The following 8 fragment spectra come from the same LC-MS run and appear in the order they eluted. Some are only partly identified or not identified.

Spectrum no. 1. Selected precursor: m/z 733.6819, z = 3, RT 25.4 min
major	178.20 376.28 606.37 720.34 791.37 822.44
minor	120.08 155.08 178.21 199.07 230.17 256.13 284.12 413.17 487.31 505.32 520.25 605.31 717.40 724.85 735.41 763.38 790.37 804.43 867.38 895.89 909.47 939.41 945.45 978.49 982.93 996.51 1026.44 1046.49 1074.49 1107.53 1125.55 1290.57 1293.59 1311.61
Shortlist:
1. (tmt)-SNSSDAPGEESSSETEK(tmt)	0.99
PTMs: a TMT 6/10/11-plex tag on the N-terminus and a TMT 6/10/11-plex tag on K17
Protein: Nucleolar RNA helicase 2 (Ddx21, Q9JIK5)
Stretches of unproven order: S1-S4
Peak annotations:
155.08  int PG
230.17  intact tag
284.12  int DAP
376.28  y1
413.17  int PGEE
487.31  y2-H2O
505.32  y2
605.31  b4
606.37  y3
717.40  y4-H2O
720.34  b5
735.41  y4
763.38  a6
791.37  b6
804.43  y5-H2O
822.44  y5
909.47  y6
945.45  b8
978.49  y7-H2O
996.51  y7
1046.49  a9
1074.49  b9
1107.53  y8-H2O
1125.55  y8
1290.57  b11
1293.59  y10-H2O
1311.61  y10

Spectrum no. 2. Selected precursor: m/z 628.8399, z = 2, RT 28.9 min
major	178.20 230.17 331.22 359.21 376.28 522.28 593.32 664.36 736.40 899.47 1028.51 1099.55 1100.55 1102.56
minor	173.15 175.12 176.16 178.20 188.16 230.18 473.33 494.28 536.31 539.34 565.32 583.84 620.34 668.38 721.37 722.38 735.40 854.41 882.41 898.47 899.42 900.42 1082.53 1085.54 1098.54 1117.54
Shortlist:
1. (tmt)-EYAAGC(cam)K(tmt)	0.99
PTMs: a TMT 6/10/11-plex tag on the N-terminus, carbamidomethylation on C6 and a TMT 6/10/11-plex tag on K7
Stretches of unproven order: A3-G5
Peak annotations:
230.17  intact tag
331.22  a1
359.21  b1
376.28  y1
494.28  a2
522.28  b2
536.31  y2
565.32  a3
721.37  b5
735.40  y5
898.47  y6

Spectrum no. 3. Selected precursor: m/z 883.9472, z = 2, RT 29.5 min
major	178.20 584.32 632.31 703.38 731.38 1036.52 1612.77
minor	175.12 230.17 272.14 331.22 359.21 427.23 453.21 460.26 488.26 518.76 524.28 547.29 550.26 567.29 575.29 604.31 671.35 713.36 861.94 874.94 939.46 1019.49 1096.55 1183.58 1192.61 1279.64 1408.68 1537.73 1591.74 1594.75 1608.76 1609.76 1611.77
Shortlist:
1. (tmt)-EESGVPGPNSPPTNR	0.99
PTMs: a TMT 6/10/11-plex tag on the N-terminus
Protein: Equilibrative nucleoside transporter 1 (Slc29a1, Q9JIM1)
Stretches of unproven order: G7-N9, P11-N14
Peak annotations:
175.12  y1
230.17  intact tag
272.14  y2-NH3
331.22  a1
359.21  b1
453.21  int PGPNS
460.26  a2
488.26  b2
518.76  y10²⁺
547.29  a3
550.26  int PGPNSP
567.29  y5-NH3
575.29  b3
584.32  y5
604.31  a4
632.31  b4
671.35  y6
703.38  a5
713.36  b5-H2O
731.38  b5
874.94  prec-H2O²⁺
939.46  y9
1019.49  y10-NH3
1036.52  y10
1096.55  b9
1183.58  b10
1192.61  y12
1279.64  y13
1408.68  y14

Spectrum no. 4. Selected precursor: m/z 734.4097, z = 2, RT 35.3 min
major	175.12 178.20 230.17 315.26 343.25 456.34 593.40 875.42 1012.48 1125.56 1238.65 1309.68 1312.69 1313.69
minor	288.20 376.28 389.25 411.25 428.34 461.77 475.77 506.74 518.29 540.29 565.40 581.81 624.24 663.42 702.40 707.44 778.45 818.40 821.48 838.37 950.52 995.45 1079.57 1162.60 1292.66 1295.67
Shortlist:
1. (tmt)-LIHGGNEETLR	0.99
PTMs: a TMT 6/10/11-plex tag on the N-terminus
Protein: Carnitine O-palmitoyltransferase 2, mitochondrial (Cpt2, P52825)
Stretches of unproven order: none
Peak annotations:
175.12  y1
230.17  intact tag
288.20  y2
315.26  a1
343.25  b1
389.25  y3
411.25  b6²⁺
428.34  a2
456.34  b2
475.77  b7²⁺
506.74  y9²⁺
518.29  y4
540.29  b8²⁺
565.40  a3
581.81  b9-H2O²⁺
593.40  b3
707.44  b5
818.40  y7
821.48  b6
875.42  y8
950.52  b7
995.45  y9-NH3
1012.48  y9
1079.57  b8
1125.56  y10
1162.60  b9-H2O

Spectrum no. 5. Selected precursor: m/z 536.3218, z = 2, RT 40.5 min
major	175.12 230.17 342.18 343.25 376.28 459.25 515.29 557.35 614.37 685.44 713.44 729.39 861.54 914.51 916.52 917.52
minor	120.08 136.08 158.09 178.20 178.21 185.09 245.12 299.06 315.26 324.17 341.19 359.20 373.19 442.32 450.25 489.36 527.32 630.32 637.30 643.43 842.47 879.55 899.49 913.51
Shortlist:
1. (tmt)-LVDGVPSR	0.99
PTMs: a TMT 6/10/11-plex tag on the N-terminus
Stretches of unproven order: P6-S7
Peak annotations:
158.09  y1-NH3
175.12  y1
185.09  int PS
230.17  intact tag
245.12  y2-NH3
315.26  a1
341.19  y3-H2O
342.18  y3-NH3
343.25  b1
359.20  y3
442.32  b2
515.29  y5
527.32  prec-H2O²⁺
557.35  b3
614.37  b4
630.32  y6
685.44  a5
713.44  b5
729.39  y7

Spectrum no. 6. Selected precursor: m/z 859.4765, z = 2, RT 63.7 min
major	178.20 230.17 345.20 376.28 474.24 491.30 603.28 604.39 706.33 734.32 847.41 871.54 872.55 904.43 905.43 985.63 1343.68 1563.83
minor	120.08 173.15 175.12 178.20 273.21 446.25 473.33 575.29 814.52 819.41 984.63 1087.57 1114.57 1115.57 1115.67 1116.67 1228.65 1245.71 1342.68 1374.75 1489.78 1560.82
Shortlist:
1. (tmt)-DEEMIGPILDK(tmt)	0.99
PTMs: a TMT 6/10/11-plex tag on the N-terminus and a TMT 6/10/11-plex tag on K11
Protein: Obg-like ATPase 1 (Ola1, Q9CZ30)
Stretches of unproven order: P7-I8
Peak annotations:
230.17  intact tag
345.20  b1
376.28  y1
446.25  a2
474.24  b2
491.30  y2
575.29  a3
603.28  b3
604.39  y3
706.33  a4
734.32  b4
814.52  y5
819.41  a5
847.41  b5
871.54  y6
872.55  y6 13C
904.43  b6
905.43  b6 13C
984.63  y7
1114.57  b8
1115.67  y8
1342.68  b10

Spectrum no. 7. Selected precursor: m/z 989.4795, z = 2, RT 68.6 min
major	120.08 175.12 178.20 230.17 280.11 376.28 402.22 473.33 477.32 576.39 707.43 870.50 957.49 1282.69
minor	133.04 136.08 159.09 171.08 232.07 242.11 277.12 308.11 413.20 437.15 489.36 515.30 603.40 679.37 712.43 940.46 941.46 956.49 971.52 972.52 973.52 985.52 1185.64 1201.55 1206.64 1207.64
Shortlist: no confident match

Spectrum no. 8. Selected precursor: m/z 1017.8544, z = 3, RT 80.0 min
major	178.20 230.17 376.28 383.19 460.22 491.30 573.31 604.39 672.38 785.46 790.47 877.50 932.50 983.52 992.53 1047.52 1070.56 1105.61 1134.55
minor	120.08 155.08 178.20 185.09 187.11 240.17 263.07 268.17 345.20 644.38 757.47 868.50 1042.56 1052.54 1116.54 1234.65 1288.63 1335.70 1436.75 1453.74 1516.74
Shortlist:
1. (tmt)-DDLVLM(ox)DSPGIDVTTELDSWIDK(tmt)	0.99
PTMs: a TMT 6/10/11-plex tag on the N-terminus, oxidation on M6 and a TMT 6/10/11-plex tag on K23
Protein: Mitofusin-2 (Mfn2, Q80U63)
Stretches of unproven order: P9-G10, I11-D12
Peak annotations:
155.08  int PG
185.09  int SP
230.17  intact tag
263.07  int M(ox)D
268.17  int PGI
345.20  b1
376.28  y1
383.19  int PGID
460.22  b2
491.30  y2
573.31  b3
604.39  y3
644.38  a4
672.38  b4
757.47  a5
785.46  b5
790.47  y4
868.50  b6-CH4SO
877.50  y5
932.50  b6
983.52  b7-CH4SO
992.53  y6
1047.52  b7
1070.56  b8-CH4SO
1105.61  y7
1116.54  b8-H2O
1134.55  b8
1234.65  y8
1288.63  b10
1335.70  y9
1436.75  y10
1516.74  b12

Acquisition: Sample: Mus musculus. Study of how liver-specific loss of the biotin ligase Hlcs, which removes all biotin-dependent carboxylation, changes the liver proteome. Livers of 24 h fasted Hlcs floxed mice injected with eGFP (control) or iCre virus were pooled in one TMT 10-plex set and fractionated into 24 fractions. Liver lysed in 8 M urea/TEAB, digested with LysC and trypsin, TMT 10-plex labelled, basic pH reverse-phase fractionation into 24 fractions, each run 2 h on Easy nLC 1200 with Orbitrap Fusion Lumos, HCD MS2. Sample conditions: run type: fraction series; material: liver; genotype: Hlcs floxed; time: 24 h fasted; tmt mix: eGFP-injected control and iCre-injected Hlcs liver knockout; fraction: 15. Digestion was done with trypsin. The instrument in this experiment was Orbitrap Fusion Lumos; ions were fragmented by HCD.